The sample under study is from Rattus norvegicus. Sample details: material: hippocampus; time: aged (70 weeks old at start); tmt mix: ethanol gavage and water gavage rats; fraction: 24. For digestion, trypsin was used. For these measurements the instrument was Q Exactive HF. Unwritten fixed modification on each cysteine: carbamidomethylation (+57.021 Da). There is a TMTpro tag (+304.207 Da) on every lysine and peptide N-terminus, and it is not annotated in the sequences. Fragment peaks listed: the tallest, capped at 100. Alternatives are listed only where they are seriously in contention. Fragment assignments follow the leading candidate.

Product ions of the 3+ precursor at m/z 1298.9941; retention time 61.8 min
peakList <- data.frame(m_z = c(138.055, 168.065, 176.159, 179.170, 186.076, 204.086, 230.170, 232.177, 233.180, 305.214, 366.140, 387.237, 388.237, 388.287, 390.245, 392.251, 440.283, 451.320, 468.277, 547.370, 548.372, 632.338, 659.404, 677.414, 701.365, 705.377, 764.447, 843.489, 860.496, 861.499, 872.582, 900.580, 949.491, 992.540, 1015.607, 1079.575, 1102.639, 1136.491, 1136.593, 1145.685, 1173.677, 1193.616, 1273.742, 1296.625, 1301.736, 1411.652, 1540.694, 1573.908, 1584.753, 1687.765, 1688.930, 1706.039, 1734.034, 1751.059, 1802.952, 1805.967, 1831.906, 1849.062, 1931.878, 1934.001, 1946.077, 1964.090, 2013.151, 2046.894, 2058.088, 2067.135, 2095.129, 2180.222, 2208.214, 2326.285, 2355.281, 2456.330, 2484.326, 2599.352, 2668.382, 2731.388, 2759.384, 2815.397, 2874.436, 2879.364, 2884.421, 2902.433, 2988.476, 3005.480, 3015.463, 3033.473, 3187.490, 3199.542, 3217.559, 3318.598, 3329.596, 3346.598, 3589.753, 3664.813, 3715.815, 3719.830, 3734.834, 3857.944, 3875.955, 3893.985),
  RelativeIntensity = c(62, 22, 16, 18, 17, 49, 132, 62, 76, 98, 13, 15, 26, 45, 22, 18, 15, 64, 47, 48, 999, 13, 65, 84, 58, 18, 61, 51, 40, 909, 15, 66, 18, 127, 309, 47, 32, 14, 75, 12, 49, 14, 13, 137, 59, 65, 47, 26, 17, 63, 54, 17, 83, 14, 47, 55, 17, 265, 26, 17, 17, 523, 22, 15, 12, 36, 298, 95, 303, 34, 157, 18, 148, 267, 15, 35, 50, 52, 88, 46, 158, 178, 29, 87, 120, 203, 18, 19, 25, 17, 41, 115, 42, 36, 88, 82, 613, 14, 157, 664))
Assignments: 451.32 = y1 +K, 548.37 = y2 +P, 677.41 = y3 +E, 764.45 = y4 +S, 861.50 = y5 +P, 992.54 = y6 +M, 1079.58 = y7 +S, 1136.59 = y8 +G, 1296.63 = y9 +C, 1411.65 = y10 +D, 1540.69 = y11 +E, 1687.77 = y12 +F, 1931.88 = y14 +MI, 468.28 = b1 +Y, 900.58 = b2 +K, 1015.61 = b3 +D, 1102.64 = b4 +S, 1173.68 = b5 +A, 1301.74 = b6 +Q, 1734.03 = b7 +K, 1849.06 = b8 +D, 1964.09 = b9 +D, 2095.13 = b10 +M, 2208.21 = b11 +I, 2355.28 = b12 +F, 2484.33 = b13 +E, 2599.35 = b14 +D, 2759.38 = b15 +C, 659.40 = y3-18, 843.49 = y5-18, 1946.08 = b9-18, 3329.60 = b21-18, 440.28 = a1, 872.58 = a2, 1145.69 = a5, 1273.74 = a6, 1706.04 = a7, 2067.14 = a10, 2180.22 = a11, 2456.33 = a13, 2731.39 = a15, 305.21 = cleaved tag
Sequences that fit:
  YKDSAQKDDMIFEDCGSMPSEPK	99%
PTMs: only the fixed ones
Elemental formula: C144[13C]28H272N32[15N]8O54S3
Error: -0.7 ppm
Bonds covered: 22 of 22
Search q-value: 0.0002
Source protein: Sodium/potassium-transporting ATPase subunit beta-1 (Atp1b1, P07340)
Species: Rattus norvegicus
Measured neutral mass: 3893.960 Da